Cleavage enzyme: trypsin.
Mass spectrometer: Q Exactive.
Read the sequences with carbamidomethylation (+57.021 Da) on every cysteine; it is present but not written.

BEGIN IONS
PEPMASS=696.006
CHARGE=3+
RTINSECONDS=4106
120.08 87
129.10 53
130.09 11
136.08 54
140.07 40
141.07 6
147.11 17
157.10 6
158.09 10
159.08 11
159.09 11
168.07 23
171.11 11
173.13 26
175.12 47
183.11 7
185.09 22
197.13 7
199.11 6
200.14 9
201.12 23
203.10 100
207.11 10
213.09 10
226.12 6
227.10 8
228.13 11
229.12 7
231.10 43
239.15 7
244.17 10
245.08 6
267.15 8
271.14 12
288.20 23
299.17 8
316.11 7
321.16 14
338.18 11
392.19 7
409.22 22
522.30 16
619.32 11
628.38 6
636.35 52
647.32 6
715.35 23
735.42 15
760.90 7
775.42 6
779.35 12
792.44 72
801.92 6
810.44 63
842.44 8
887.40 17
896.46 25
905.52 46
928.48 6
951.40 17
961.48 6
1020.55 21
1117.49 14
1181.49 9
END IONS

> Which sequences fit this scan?
TEGDVRM(+15.99)NFDLGVNLAYR [firm]

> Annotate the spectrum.
120.08 Imm-F, 129.10 internal GV-CO, 136.08 Imm-Y, 157.10 internal GV, 158.09 y1-NH3, 171.11 internal LG, 175.12 y1, 200.14 internal NL-CO, 201.12 internal DL-CO, 203.10 a2, 213.09 b2-H2O, 228.13 internal NL, 229.12 internal DL, 231.10 b2, 271.14 internal GVN, 299.17 internal NLA, 321.16 y2-NH3, 338.18 y2, 392.19 y3-NH3, 409.22 y3, 522.30 y4, 619.32 y5-NH3, 636.35 y5, 735.42 y6, 775.42 y7-NH3, 792.44 y7, 810.44 y14-CH4SO 2+, 842.44 y14 2+, 905.52 y8, 1020.55 y9, 1117.49 b10-CH4SO, 1181.49 b10